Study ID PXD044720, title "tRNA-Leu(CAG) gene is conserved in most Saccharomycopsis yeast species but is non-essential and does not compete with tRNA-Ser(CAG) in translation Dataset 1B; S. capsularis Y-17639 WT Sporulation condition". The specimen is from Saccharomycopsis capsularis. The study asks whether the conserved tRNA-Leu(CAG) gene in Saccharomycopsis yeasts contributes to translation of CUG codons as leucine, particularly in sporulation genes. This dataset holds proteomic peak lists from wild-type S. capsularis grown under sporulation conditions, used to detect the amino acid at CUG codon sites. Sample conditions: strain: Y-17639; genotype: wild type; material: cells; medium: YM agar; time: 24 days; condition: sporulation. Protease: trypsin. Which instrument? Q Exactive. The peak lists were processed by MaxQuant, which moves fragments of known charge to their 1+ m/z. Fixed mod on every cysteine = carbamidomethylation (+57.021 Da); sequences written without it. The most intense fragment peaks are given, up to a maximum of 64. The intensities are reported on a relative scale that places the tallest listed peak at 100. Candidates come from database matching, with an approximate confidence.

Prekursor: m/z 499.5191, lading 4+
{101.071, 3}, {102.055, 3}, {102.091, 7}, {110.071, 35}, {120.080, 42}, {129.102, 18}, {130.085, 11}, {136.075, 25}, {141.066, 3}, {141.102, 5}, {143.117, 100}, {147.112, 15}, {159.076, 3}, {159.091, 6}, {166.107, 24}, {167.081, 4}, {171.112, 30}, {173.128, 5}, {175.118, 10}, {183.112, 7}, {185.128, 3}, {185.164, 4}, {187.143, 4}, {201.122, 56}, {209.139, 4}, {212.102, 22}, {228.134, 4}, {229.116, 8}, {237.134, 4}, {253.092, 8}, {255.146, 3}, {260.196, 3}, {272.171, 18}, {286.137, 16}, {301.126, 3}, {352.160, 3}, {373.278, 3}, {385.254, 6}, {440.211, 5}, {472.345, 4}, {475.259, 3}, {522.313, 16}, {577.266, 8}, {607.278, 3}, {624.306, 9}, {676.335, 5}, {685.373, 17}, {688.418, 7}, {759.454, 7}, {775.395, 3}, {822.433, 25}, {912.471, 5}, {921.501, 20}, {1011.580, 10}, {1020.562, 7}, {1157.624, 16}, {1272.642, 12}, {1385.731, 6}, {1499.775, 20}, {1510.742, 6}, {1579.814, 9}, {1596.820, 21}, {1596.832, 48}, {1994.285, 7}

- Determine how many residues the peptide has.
  The peptide has 17 residues.

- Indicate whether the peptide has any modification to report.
  No, nothing to report.

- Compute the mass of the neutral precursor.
  1994.047 Da, which is the difference m/z − 1.00728 multiplied by 4.

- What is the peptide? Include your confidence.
  GLDIPNIDHVVHYHLPR, probability 0.99

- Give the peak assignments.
    175.118 y1 +R
  272.171 y2 +P
  385.254 y3 +L
  522.313 y4 +H
  685.373 y5 +Y
  822.433 y6 +H
  921.501 y7 +V
  1020.562 y8 +V
  1157.624 y9 +H
  1272.642 y10 +D
  1385.731 y11 +I
  1499.775 y12 +N
  1596.832 y13 +P
  171.112 b2 +GL
  286.137 b3 +D
  255.146 y2-NH3
  1579.814 y13-NH3
  143.117 a2
  201.122 int(LD-CO)
  209.139 int(HV-CO)
  212.102 int(PN)
  228.134 int(NI)
  229.116 int(LD)
  237.134 int(HV)
  253.092 int(DH)
  301.126 int(HY)
  352.160 int(DHV)
  440.211 int(DIPN)
  676.335 int(PNIDHV)
  110.071 imm. H
  136.075 imm. Y

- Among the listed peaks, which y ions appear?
  y1, y2, y3, y4, y5, y6, y7, y8, y9, y10, y11, y12 and y13.

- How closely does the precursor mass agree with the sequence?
  The calculated m/z comes out at 499.5194, for an error of -0.7 ppm.